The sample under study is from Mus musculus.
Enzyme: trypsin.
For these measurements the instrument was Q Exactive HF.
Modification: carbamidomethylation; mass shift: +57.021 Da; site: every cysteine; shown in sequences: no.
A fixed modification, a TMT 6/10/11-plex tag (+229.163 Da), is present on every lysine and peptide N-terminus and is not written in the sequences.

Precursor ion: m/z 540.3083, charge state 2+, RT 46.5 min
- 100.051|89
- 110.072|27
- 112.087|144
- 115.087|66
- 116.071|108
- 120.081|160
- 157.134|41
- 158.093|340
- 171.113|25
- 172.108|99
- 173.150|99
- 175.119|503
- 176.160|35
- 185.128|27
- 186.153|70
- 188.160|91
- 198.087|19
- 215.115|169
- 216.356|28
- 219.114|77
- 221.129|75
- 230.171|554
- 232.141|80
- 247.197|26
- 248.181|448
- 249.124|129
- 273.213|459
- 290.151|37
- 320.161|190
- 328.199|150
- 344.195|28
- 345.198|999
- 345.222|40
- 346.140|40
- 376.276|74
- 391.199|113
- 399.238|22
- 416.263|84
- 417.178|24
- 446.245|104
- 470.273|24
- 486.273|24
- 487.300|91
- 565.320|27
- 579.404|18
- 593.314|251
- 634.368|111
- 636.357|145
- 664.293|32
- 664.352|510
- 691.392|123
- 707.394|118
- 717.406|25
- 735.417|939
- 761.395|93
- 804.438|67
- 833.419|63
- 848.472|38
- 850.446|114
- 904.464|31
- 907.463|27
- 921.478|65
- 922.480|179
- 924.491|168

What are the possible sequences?
DTFAALGR
Probability correct: 0.99

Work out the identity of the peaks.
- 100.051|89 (?)
- 110.072|27 (?)
- 112.087|144 (imm(R-17))
- 115.087|66 (?)
- 116.071|108 (?)
- 120.081|160 (imm(F))
- 157.134|41 (internal AL-28)
- 158.093|340 (y1-17)
- 171.113|25 (internal LG)
- 172.108|99 (?)
- 173.150|99 (?)
- 175.119|503 (y1)
- 176.160|35 (?)
- 185.128|27 (internal AL)
- 186.153|70 (?)
- 188.160|91 (?)
- 198.087|19 (?)
- 215.115|169 (y2-17)
- 216.356|28 (?)
- 219.114|77 (internal FA)
- 221.129|75 (internal TF-28)
- 230.171|554 (cleaved tag)
- 232.141|80 (y2)
- 247.197|26 (?)
- 248.181|448 (?)
- 249.124|129 (internal TF)
- 273.213|459 (?)
- 290.151|37 (internal FAA)
- 320.161|190 (internal TFA)
- 328.199|150 (y3-17)
- 344.195|28 (?)
- 345.198|999 (b1)
- 345.222|40 (y3)
- 346.140|40 (?)
- 376.276|74 (?)
- 391.199|113 (internal TFAA)
- 399.238|22 (y4-17)
- 416.263|84 (y4)
- 417.178|24 (?)
- 446.245|104 (b2)
- 470.273|24 (y5-17)
- 486.273|24 (?)
- 487.300|91 (y5)
- 565.320|27 (a3)
- 579.404|18 (?)
- 593.314|251 (b3)
- 634.368|111 (y6)
- 636.357|145 (a4)
- 664.293|32 (?)
- 664.352|510 (b4)
- 691.392|123 (?)
- 707.394|118 (?)
- 717.406|25 (y7-18)
- 735.417|939 (y7)
- 761.395|93 (?)
- 804.438|67 (?)
- 833.419|63 (?)
- 848.472|38 (b6)
- 850.446|114 (?)
- 904.464|31 (?)
- 907.463|27 (?)
- 921.478|65 (?)
- 922.480|179 (?)
- 924.491|168 (?)